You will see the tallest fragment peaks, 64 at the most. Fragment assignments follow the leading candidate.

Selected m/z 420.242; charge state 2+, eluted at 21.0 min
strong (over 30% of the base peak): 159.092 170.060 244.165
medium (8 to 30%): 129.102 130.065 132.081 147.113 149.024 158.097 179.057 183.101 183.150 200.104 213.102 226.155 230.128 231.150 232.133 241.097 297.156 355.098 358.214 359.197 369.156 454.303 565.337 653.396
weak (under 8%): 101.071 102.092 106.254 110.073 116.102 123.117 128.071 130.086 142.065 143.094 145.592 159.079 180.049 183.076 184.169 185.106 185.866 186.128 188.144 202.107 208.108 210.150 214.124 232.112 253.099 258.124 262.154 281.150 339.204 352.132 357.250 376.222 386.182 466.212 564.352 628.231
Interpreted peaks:
mz,ion
147.11,y1 +K
244.17,y2 +P
357.25,y3 +L
454.30,y4 +P
653.40,y6 +AQ
258.12,b2 +WA
386.18,b3 +Q
129.10,y1-H2O
130.09,y1-NH3
226.16,y2-H2O
565.34,y5-NH3
369.16,b3-NH3
466.21,b4-NH3
230.13,a2
297.16,internal AQP
339.20,internal QPL
101.07,Q immonium
159.09,W immonium
Interpretation: WAQPLPK
Probability: 99%
Modifications: none
Monoisotopic mass: 838.4701 Da
Explained intensity: 47%
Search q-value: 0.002
Protein: Twinarginine translocation pathway protein, putative (ACA1_068450, L8HFQ2)
Species: Acanthamoeba castellanii
Measured neutral mass: 838.469 Da
Stretches of unproven order: none

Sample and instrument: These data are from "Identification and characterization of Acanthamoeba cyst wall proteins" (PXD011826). organism=Acanthamoeba castellanii str. Neff. Sample details: strain: Neff; material: purified mature cyst walls. The sample was digested using trypsin.